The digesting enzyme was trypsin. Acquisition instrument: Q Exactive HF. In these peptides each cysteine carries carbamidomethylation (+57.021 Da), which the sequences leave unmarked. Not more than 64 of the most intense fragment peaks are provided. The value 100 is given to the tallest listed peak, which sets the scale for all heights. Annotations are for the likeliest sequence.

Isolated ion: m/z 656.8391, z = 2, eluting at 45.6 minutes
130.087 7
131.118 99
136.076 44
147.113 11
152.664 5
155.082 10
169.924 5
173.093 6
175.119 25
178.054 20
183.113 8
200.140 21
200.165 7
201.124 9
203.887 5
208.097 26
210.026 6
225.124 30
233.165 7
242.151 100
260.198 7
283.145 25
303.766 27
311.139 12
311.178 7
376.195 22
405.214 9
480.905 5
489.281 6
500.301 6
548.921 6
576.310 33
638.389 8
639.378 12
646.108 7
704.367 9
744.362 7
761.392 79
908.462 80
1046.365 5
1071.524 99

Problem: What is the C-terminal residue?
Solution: Arginine (R)

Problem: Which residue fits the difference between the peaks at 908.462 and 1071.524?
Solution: The residue mass of tyrosine (Y) is 163.063, which matches the gap of 163.062.

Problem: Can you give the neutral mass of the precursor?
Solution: Mass (neutral) 1311.664 Da, computed as (m/z − 1.00728) × 2.

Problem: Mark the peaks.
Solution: 242.151 = b2 | 1071.524 = y10 | 908.462 = y9 | 761.392 = y8 | 136.076 = Imm-Y | 576.310 = y6 | 225.124 = b2-NH3 | 175.119 = y1 | 283.145 = int YF-CO | 376.195 = y4 | 311.139 = int YF | 704.367 = y7 | 201.124 = int SL | 405.214 = b3 | 183.113 = int SL-H2O | 744.362 = y8-NH3 | 489.281 = y5

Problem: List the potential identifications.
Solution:
1. LQYFGQSLSGGR (prob. 99%)

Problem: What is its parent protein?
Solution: Integrin subunit alpha M (ITGAM, F7ASK6), residues 608 to 619.